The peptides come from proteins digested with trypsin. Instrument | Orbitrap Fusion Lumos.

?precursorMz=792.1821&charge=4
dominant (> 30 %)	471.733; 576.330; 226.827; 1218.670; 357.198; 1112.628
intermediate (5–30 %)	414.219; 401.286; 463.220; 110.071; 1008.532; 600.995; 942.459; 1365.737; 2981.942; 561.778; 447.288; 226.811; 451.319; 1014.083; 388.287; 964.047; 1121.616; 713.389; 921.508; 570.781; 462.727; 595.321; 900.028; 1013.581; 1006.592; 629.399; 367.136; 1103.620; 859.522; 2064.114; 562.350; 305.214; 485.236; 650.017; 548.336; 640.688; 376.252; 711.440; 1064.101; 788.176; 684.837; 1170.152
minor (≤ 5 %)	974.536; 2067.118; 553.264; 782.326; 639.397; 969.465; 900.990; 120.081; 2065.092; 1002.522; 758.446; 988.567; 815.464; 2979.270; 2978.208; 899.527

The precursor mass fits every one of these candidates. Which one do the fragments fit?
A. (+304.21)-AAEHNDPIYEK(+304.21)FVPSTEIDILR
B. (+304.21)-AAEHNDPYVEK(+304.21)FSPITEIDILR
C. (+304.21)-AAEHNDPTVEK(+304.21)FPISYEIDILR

C. Per candidate, the matched b and y ions number 14 for A, 14 for B and 27 for C.

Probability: 0.99
Annotation:
* 110.071 = H immonium
* 120.081 = F immonium
* 305.214 = cleaved tag
* 357.198 = b4 2+
* 367.136 = internal HND
* 376.252 = b1
* 401.286 = y3
* 414.219 = b5 2+
* 447.288 = b2
* 462.727 = b6-H2O 2+
* 463.220 = b6-NH3 2+
* 471.733 = b6 2+
* 548.336 = a3
* 561.778 = b8-H2O 2+
* 562.350 = internal EK(+304.21)
* 570.781 = b8 2+
* 576.330 = b3
* 600.995 = b11 3+
* 629.399 = y5
* 650.017 = b12 3+
* 684.837 = b10 2+
* 713.389 = b4
* 758.446 = y6
* 859.522 = internal PTVEK(+304.21)
* 899.527 = y12 2+
* 900.028 = y12 2+ isotope
* 900.990 = b11 2+
* 921.508 = y7
* 942.459 = b6
* 964.047 = y13 2+
* 1006.592 = internal PTVEK(+304.21)F
* 1008.532 = y8
* 1013.581 = y14 2+
* 1014.083 = y14 2+ isotope
* 1064.101 = y15 2+
* 1112.628 = y16 2+
* 1121.616 = y9
* 1170.152 = y17 2+
* 1218.670 = y10
* 1365.737 = y11